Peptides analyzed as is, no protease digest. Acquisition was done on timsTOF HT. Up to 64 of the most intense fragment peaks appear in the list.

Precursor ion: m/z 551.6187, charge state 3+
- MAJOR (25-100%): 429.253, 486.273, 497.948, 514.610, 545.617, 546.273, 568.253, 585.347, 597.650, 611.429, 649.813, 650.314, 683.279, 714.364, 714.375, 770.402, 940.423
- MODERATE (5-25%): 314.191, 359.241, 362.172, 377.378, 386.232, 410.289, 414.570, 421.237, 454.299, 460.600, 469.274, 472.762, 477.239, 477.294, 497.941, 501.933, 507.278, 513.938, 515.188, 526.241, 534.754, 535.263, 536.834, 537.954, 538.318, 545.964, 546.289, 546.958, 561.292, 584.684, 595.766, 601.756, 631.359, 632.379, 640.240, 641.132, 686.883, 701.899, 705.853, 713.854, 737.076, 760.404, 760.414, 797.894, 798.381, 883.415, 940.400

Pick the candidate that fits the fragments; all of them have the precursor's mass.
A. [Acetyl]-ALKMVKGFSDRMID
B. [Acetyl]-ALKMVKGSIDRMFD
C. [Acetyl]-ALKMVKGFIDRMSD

It's B: [Acetyl]-ALKMVKGSIDRMFD.

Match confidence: very strong
Peak assignments:
429.25 b8++
486.27 b4
513.94 y13+++
526.24 y9-NH3++
534.75 y9++
545.62 p-H2O+++
568.25 y4
585.35 b5
649.81 y11++
683.28 y5
686.88 b12++
713.85 y12++
760.41 b13++
770.40 y13++
883.42 y7
940.42 y8